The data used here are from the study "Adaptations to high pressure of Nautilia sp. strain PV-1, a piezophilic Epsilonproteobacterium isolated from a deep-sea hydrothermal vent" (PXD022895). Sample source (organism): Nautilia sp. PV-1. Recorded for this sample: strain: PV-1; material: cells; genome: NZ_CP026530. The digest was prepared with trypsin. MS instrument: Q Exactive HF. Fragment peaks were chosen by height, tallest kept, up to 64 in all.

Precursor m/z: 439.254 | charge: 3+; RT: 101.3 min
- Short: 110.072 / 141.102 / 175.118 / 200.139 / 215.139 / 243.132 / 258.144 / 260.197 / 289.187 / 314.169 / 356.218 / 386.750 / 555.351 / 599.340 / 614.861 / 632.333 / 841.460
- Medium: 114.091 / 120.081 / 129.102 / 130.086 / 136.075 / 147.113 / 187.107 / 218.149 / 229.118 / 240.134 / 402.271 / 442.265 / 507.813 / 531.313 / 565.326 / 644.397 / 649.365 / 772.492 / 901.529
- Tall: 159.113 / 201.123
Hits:
1) SVDLEKLELAAK (0.99)
Calculated monoisotopic mass: 1314.7395 Da | Intensity explained: 88%
Ions assigned: [(147.113, "y1"), (218.149, "y2"), (289.187, "y3"), (402.271, "y4"), (531.313, "y5"), (644.397, "y6"), (772.492, "y7"), (386.750, "y7²⁺"), (901.529, "y8"), (507.813, "y9²⁺"), (565.326, "y10²⁺"), (614.861, "y11²⁺"), (187.107, "b2"), (129.102, "y1-H2O"), (130.086, "y1-NH3"), (200.139, "y2-H2O"), (201.123, "y2-NH3"), (442.265, "y8-H2O²⁺"), (159.113, "a2"), (215.139, "int. LE-CO"), (229.118, "int. DL"), (240.134, "int. EK-H2O"), (243.132, "int. LE"), (258.144, "int. EK"), (314.169, "int. ELA"), (356.218, "int. LEL")]